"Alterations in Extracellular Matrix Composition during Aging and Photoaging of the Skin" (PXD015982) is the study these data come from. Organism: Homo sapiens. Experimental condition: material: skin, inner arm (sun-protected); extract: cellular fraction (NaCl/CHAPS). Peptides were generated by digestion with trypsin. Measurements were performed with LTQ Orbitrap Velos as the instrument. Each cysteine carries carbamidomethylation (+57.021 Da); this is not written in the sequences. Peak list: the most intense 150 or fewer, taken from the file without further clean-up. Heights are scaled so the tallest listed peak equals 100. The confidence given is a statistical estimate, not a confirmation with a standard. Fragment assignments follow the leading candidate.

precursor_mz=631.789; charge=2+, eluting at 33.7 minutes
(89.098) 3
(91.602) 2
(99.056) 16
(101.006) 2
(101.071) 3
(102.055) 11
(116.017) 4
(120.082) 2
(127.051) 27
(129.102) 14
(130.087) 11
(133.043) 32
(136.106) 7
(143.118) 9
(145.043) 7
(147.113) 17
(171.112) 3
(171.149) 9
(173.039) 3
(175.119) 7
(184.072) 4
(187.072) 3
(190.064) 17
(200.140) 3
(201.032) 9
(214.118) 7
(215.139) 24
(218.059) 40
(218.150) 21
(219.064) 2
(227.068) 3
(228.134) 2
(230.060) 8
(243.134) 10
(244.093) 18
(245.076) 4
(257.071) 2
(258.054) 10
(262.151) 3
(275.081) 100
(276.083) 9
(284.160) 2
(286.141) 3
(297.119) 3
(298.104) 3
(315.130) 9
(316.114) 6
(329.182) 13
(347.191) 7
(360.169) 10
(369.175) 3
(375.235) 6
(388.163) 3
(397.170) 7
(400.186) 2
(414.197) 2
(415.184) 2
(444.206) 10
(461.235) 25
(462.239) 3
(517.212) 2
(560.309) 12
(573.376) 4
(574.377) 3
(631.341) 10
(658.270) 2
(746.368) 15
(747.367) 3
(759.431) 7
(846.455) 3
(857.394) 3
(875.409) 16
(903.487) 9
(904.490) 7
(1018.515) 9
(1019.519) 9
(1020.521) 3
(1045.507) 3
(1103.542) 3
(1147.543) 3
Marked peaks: y1 +K at 147.113, y2 +A at 218.150, y3 +E at 347.191, y4 +N at 461.235, y5 +V at 560.309, y7 +DA at 746.368, y8 +E at 875.409, y10 +GL at 1045.507, b2 +CG at 218.059, b3 +G at 275.081, b4 +L at 388.163, b5 +E at 517.212, y1-H2O at 129.102, y1-NH3 at 130.087, y2-H2O at 200.140, y3-H2O at 329.182, y4-NH3 at 444.206, y8-H2O at 857.394, b3-H2O at 257.071, a1 at 133.043, a2 at 190.064, a4 at 360.169, internal GL-CO at 143.118, internal GL at 171.112, internal DA at 187.072, internal VN at 214.118, internal LE-CO at 215.139, internal ED-H2O at 227.068, internal GGL at 228.134, internal LE at 243.134, internal NE at 244.093, internal ED at 245.076, internal DAV at 286.141, internal NEA-H2O at 297.119, internal EDA-H2O at 298.104, internal NEA at 315.130, internal EDA at 316.114, internal AVNE at 414.197, internal GLED at 415.184, immonium E at 102.055, b2 isotope at 219.064, b3 isotope at 276.083, y4 isotope at 462.239, y7 isotope at 747.367
Sequence: CGGLEDAVNEAK 99%
Formula: C50H83N15O21S | Matched intensity: 70% | Bond coverage: 9 of 11 | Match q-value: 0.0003 | Order not shown by the fragments: C1-G2, D6-A7